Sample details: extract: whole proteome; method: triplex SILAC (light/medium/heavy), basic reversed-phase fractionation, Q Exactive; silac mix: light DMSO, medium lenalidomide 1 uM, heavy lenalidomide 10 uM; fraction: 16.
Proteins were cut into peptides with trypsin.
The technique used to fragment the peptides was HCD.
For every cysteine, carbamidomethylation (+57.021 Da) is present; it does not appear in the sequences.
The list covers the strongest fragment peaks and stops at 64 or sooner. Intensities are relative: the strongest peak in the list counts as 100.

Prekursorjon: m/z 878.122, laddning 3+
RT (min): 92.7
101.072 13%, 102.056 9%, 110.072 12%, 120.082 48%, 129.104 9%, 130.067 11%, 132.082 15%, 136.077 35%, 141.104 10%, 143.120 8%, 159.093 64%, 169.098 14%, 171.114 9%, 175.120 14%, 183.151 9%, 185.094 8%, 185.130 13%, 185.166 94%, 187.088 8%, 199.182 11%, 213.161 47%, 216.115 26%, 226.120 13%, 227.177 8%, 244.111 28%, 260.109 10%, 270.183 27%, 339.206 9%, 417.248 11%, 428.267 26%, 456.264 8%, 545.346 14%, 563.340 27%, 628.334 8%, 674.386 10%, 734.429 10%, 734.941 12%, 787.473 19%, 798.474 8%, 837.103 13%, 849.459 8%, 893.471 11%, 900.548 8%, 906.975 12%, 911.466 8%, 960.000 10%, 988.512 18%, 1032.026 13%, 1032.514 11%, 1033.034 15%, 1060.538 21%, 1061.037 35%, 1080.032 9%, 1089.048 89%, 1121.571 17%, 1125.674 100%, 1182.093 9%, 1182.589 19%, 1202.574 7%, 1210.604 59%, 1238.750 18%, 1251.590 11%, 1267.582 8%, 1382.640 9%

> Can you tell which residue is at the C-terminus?
Arginine (R)

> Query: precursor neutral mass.
Evaluating 3 × (m/z − 1.00728) gives 2631.344 Da.

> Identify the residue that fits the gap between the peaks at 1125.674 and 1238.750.
The gap amounts to 113.076; the matching residue is leucine or isoleucine (L/I) at residue mass 113.084.

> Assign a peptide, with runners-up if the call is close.
VLGWGGSYDDDTQLPQILEKLER
Assignment confidence: confident

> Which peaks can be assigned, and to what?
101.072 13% Q immonium, 102.056 9% E immonium, 110.072 12% ?, 120.082 48% ?, 129.104 9% ?, 130.067 11% ?, 132.082 15% ?, 136.077 35% Y immonium, 141.104 10% ?, 143.120 8% internal-LG-CO, 159.093 64% W immonium, 169.098 14% ?, 171.114 9% internal-LG, 175.120 14% y1, 183.151 9% ?, 185.094 8% ?, 185.130 13% ?, 185.166 94% a2, 187.088 8% ?, 199.182 11% internal-IL-CO, 213.161 47% b2, 216.115 26% internal-GW-CO, 226.120 13% internal-PQ, 227.177 8% internal-IL, 244.111 28% internal-GW, 260.109 10% ?, 270.183 27% b3, 339.206 9% internal-QLP, 417.248 11% y3, 428.267 26% a4, 456.264 8% b4, 545.346 14% y4, 563.340 27% y9^2+, 628.334 8% ?, 674.386 10% y5, 734.429 10% y12^2+, 734.941 12% ?, 787.473 19% y6, 798.474 8% ?, 837.103 13% ?, 849.459 8% y14^2+, 893.471 11% ?, 900.548 8% y7, 906.975 12% y15^2+, 911.466 8% ?, 960.000 10% ?, 988.512 18% y16^2+, 1032.026 13% y17^2+, 1032.514 11% ?, 1033.034 15% ?, 1060.538 21% y18^2+, 1061.037 35% y18^2+ iso1, 1080.032 9% y19-H2O^2+, 1089.048 89% y19^2+, 1121.571 17% ?, 1125.674 100% y9, 1182.093 9% y20^2+, 1182.589 19% y20^2+ iso1, 1202.574 7% ?, 1210.604 59% y21^2+, 1238.750 18% y10, 1251.590 11% ?, 1267.582 8% ?, 1382.640 9% ?

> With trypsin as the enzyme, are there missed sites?
After K20; 1 in total.